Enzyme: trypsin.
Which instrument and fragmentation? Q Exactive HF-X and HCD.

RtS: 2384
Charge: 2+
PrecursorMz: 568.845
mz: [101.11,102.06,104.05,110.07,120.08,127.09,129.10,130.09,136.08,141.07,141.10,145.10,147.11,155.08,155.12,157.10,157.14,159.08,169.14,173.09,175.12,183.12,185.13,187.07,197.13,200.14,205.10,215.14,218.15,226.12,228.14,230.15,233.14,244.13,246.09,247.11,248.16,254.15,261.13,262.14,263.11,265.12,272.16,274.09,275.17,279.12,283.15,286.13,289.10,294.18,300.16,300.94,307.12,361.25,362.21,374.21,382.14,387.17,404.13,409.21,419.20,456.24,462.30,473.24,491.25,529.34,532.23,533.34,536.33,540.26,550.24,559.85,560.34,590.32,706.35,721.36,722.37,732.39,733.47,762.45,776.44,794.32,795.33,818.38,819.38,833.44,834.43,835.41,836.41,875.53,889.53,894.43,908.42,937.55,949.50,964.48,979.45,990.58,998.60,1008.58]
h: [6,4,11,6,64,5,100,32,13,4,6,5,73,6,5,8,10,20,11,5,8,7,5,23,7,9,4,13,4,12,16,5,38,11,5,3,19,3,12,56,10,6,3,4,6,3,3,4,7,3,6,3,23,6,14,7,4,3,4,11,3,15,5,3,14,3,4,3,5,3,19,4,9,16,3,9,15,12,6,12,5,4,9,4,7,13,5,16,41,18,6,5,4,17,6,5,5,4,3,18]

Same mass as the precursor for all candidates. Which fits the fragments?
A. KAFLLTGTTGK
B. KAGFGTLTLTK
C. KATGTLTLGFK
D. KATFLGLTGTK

B, which is KAGFGTLTLTK.

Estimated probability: 0.99
Peak annotations: 147.11: y1, 248.16: y2, 361.25: y3, 462.30: y4, 937.55: y9, 1008.58: y10, 200.14: b2, 776.44: b8, 889.53: b9, 990.58: b10, 129.10: y1-H2O, 130.09: y1-NH3, 230.15: y2-H2O, 183.12: b2-NH3, 101.11: a1, 560.34: p-NH3^2, 254.15: internal GTL-H2O, 272.16: internal GTL, 120.08: imm F
Probable second peptide in the scan: DAINMVESGAK, 2+, precursor 567.78. Ions: 187.07: b2, 218.15: y2, 275.17: y3, 300.16: b3, 362.21: y4, 491.25: y5, 590.32: y6, 721.36: y7, 835.41: y8